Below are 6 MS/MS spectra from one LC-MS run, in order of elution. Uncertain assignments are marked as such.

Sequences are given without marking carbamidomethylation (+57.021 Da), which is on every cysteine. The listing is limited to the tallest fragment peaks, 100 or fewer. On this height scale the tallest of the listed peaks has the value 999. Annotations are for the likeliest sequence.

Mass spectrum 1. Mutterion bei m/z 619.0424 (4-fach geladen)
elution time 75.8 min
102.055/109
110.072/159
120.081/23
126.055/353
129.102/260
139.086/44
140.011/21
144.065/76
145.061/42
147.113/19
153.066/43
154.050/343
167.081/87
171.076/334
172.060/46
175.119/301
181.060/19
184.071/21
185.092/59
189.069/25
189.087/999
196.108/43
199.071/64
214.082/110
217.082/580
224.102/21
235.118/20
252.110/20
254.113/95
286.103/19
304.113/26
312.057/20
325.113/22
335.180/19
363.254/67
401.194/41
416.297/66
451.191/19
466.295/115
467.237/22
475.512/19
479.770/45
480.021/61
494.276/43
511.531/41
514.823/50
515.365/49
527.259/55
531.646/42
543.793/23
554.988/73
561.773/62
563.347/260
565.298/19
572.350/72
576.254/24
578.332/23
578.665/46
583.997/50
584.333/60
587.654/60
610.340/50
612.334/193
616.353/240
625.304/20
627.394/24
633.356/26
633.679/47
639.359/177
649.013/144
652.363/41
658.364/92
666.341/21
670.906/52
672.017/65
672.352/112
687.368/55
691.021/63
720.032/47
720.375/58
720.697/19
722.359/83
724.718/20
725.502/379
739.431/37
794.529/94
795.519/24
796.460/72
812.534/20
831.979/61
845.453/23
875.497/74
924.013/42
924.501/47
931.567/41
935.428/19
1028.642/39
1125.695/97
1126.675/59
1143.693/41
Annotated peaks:
175.119,y1
416.297,y3
515.365,y4
725.502,y6
363.254,y6++
612.334,y10++
845.453,y15++
587.654,y16+++
649.013,y18+++
217.082,b2
304.113,b3
794.529,y7-H3PO4
466.295,y8-H3PO4++
1028.642,y9-H3PO4
514.823,y9-H3PO4++
1125.695,y10-H3PO4
563.347,y10-H3PO4++
627.394,y11-H3PO4++
670.906,y12-H3PO4++
796.460,y15-H3PO4++
831.979,y16-H3PO4++
875.497,y17-H3PO4++
199.071,b2-H2O
286.103,b3-H2O
576.254,b13-H3PO4++
189.087,a2
145.061,internal SG
167.081,internal PS-H2O
185.092,internal PS
235.118,internal PH
252.110,internal GGH
312.057,internal SGS(ph)
102.055,imm E
110.072,imm H
ID: SESGS(ph)PSAGGHSKPPHS(ph)PLVLKR isolated at M+1 (95%)
Formula: C99H164N32O38P2; Theoretical neutral mass: 2471.1360 Da; Share of listed intensity explained: 51%

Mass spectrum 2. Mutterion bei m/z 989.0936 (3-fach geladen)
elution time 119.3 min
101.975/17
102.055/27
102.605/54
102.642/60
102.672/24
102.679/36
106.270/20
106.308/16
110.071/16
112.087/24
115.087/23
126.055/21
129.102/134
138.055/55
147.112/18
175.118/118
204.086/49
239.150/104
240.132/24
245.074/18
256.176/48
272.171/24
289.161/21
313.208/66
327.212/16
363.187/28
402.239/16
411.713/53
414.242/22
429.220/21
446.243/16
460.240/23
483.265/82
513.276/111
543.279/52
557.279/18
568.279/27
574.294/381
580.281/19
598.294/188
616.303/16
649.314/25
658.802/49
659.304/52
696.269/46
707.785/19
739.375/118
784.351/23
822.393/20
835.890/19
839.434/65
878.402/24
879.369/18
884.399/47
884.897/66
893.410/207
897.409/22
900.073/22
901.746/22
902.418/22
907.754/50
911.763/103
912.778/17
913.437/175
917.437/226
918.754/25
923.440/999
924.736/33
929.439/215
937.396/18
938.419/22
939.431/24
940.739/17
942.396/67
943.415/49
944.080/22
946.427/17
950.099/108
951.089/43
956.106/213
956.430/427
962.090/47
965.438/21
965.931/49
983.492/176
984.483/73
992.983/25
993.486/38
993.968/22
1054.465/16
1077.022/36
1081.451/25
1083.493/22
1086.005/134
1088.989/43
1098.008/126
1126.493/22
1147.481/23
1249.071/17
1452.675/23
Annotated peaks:
175.118,y1
289.161,y2
574.294,y5
937.396,y8
1081.451,y10
897.409,y17++
256.176,b2
327.212,b3
414.242,b4
696.269,b6
707.785,b13++
884.897,b17++
942.396,b18++
839.434,y8-H3PO4
983.492,y10-H3PO4
992.983,y20-H3PO4++
1086.005,y22-H3PO4++
1126.493,y22-NH3++
239.150,b2-NH3
483.265,b5-H3PO4
598.294,b6-H3PO4
784.351,b8-H3PO4
658.802,b13-H3PO4++
835.890,b17-H3PO4++
893.410,b18-H3PO4++
965.438,b20-H3PO4++
956.106,prec-H3PO4+++
102.055,imm E
112.087,imm R-NH3
659.304,b13-H3PO4++ M+1
993.486,y20-H3PO4++ M+1
ID: VRASS(ph)DGEGTMSRPASVDGSPVS(ph)PSTNR isolated at M+1 (80%) or VRAS(ph)SDGEGTMSRPASVDGSPVS(ph)PSTNR isolated at M+1 (20%)

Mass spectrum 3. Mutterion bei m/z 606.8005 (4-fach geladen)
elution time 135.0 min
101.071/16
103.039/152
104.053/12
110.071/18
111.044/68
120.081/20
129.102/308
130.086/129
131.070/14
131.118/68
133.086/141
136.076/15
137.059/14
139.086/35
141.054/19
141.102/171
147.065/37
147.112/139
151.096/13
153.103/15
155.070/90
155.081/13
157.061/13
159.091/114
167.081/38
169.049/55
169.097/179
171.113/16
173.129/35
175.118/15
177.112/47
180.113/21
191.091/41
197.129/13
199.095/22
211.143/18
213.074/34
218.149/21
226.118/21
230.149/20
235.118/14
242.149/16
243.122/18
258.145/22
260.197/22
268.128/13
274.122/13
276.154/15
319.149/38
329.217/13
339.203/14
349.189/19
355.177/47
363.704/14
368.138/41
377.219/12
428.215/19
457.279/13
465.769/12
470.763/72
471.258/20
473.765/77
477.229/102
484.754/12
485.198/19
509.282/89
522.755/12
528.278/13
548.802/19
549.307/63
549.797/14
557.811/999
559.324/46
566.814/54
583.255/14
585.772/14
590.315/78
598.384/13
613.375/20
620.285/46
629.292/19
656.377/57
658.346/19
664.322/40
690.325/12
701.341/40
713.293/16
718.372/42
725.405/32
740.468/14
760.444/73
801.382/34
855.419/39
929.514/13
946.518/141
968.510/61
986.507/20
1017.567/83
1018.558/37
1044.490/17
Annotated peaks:
147.112,y1
218.149,y2
349.189,y3
559.324,y5
656.377,y6
274.122,b2
664.322,b5
801.382,b6
585.772,b10++
629.292,b11++
129.102,y1-H2O
130.086,y1-NH3
725.405,y7-H3PO4
620.285,b11-H2O++
104.053,imm M
110.071,imm H
120.081,imm F
ID: LCFSRHPTGNSITKS(ph)PPLMAK isolated at M+2 (80%) or LCFSRHPTGNS(ph)ITKSPPLMAK isolated at M+2 (5%) or another sequence or form (15%)

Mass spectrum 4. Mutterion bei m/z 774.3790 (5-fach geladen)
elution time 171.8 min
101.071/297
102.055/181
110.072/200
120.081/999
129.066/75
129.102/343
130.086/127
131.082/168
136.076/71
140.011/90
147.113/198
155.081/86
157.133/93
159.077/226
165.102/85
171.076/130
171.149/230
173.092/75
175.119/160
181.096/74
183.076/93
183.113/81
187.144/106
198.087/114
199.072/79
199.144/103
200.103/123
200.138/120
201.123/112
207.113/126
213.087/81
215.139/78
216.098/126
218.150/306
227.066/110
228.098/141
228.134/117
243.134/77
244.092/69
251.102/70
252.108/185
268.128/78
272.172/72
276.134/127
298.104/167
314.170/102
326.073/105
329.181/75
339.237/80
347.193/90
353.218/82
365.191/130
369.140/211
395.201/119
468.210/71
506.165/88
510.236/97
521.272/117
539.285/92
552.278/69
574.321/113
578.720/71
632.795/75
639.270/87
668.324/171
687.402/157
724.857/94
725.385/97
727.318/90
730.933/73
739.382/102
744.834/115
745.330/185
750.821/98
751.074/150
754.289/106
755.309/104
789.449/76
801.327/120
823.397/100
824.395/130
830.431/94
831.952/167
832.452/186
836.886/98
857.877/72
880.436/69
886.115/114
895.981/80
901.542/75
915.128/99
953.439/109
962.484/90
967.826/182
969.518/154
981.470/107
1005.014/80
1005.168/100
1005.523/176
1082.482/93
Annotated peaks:
147.113,y1
218.150,y2
347.193,y3
574.321,y5
687.402,y6
901.542,y8
730.933,y13++
831.952,y15++
895.981,y16++
969.518,y17++
1005.014,y18++
886.115,y24+++
915.128,y25+++
967.826,y27+++
159.077,b2
326.073,b3
129.102,y1-H2O
130.086,y1-NH3
200.138,y2-H2O
201.123,y2-NH3
329.181,y3-H2O
228.098,b3-H3PO4
506.165,b5-H2O
539.285,b6-H3PO4
668.324,b7-H3PO4
131.082,a2
314.170,internal IEA
101.071,imm Q
102.055,imm E
110.072,imm H
120.081,imm F
832.452,y15++ M+1
1005.523,y18++ M+1
ID: SAS(ph)PTIEAQGTSPAHDNIAFQDSTSKDKTILNLEAK isolated at M+2 (85%) or SASPTIEAQGTS(ph)PAHDNIAFQDSTSKDKTILNLEAK isolated at M+2 (5%)
Formula: C161H262N45O63P; Theoretical neutral mass: 3864.8419 Da; Share of listed intensity explained: 45%

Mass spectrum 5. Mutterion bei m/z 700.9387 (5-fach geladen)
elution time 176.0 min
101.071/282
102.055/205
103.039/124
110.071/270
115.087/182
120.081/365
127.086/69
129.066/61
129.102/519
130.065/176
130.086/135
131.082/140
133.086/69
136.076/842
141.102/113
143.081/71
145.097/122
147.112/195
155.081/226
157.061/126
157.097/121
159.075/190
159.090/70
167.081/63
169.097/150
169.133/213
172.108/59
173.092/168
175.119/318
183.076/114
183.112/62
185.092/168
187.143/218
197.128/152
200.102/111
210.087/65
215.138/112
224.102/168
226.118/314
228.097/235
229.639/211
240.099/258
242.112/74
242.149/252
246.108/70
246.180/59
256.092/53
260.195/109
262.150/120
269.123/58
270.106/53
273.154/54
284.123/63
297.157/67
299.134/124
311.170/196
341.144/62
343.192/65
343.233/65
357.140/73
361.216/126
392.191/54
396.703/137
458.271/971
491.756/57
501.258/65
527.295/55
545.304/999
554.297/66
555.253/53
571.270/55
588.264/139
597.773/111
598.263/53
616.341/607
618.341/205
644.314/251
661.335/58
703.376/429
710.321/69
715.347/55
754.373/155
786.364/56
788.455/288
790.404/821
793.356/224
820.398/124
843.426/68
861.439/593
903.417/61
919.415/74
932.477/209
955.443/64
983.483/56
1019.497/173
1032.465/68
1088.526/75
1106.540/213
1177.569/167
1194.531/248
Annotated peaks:
175.119,y1
262.150,y2
361.216,y3
458.271,y4
229.639,y4++
545.304,y5
273.154,y5++
616.341,y6
703.376,y7
790.404,y8
861.439,y9
932.477,y10
1019.497,y11
1106.540,y12
1177.569,y13
820.398,b7
1194.531,b11
597.773,b11++
710.321,b14++
919.415,b18++
172.108,y3-H2O++
527.295,y5-H2O
843.426,y9-H2O
501.258,y11-H2O++
1088.526,y12-H2O
644.314,y14-H2O++
983.483,y21-NH3++
903.417,b8-H2O
661.335,b14-H3PO4++
793.356,b16-H2O++
1032.465,b21-NH3++
115.087,internal AA-CO
127.086,internal GP-CO
129.066,internal AG
131.082,internal AS-CO
141.102,internal PA-CO
143.081,internal AA
145.097,internal TA-CO
155.081,internal GP
157.097,internal PS-CO
159.075,internal AS
167.081,internal PS-H2O
169.097,internal PA
169.133,internal PV-CO
173.092,internal TA
185.092,internal PS
187.143,internal TL-CO
197.128,internal PV
200.102,internal QA
215.138,internal TL
224.102,internal GPS-H2O
226.118,internal PAG
228.097,internal ASS-H2O
242.112,internal GPS
242.149,internal LQ
246.108,internal ASS
284.123,internal DPA
341.144,internal DPAG
571.270,internal PVTASD
101.071,imm Q
136.076,imm Y
ID: INKTS(ph)PVTASDPAGPSYAAATLQASSAASSASPVSR isolated at M+2 (60%) or INKT(ph)SPVTASDPAGPSYAAATLQASSAASSASPVSR isolated at M+2 (15%) or INKT(ph)SPVTASDPAGPSYAAATLQ(deam)ASSAASSASPVSR isolated at M+1 (15%) or another sequence or form (10%)

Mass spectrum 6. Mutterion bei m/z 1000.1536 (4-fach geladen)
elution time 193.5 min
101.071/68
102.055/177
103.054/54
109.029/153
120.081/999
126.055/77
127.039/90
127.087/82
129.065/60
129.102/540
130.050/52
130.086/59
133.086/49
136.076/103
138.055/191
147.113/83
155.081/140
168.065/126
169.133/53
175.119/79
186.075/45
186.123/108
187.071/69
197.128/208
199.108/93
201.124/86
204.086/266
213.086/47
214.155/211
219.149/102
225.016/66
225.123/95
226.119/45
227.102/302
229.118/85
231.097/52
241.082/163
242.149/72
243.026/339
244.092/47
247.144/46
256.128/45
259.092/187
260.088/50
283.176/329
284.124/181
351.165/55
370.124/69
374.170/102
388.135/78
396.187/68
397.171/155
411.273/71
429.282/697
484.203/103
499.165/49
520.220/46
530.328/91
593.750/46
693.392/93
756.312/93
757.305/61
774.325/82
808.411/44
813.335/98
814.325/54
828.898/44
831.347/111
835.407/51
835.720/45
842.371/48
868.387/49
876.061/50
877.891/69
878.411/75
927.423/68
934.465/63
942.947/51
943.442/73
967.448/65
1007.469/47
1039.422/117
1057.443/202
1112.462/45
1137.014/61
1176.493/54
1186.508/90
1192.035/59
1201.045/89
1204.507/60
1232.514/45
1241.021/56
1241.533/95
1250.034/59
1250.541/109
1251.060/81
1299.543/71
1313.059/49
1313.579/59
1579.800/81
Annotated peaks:
147.113,y1
429.282,y4
530.328,y5
693.392,y6
808.411,y7
242.149,b2
774.325,b8
831.347,b9
1057.443,b11
1204.507,b12
129.102,y1-H2O
130.086,y1-NH3
411.273,y4-H2O
934.465,y9-H3PO4
225.123,b2-NH3
396.187,b4-H2O
397.171,b4-NH3
484.203,b5-NH3
756.312,b8-H2O
757.305,b8-NH3
813.335,b9-H2O
814.325,b9-NH3
1039.422,b11-H2O
1186.508,b12-H2O
101.071,a1
214.155,a2
244.092,internal GEG
256.128,internal TPG
260.088,internal GDS
283.176,internal PGK
284.124,internal EGP
370.124,internal EEE-H2O
374.170,internal PEF
388.135,internal EEE
102.055,imm E
120.081,imm F
136.076,imm Y
ID: QLGDSSGEGPEFVEEEEEVALRS(ph)DS(ph)EGS(ph)DYTPGKK (70%) or another sequence or form (30%)

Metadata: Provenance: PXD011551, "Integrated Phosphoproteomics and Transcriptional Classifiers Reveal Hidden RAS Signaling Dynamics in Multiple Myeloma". Origin (species): Homo sapiens. Sample details: health: multiple myeloma; strain: AMO-1; extract: phosphopeptide enrichment (Fe3+-IMAC). The digesting enzyme was trypsin. Instrument: Q Exactive Plus; fragmentation: HCD.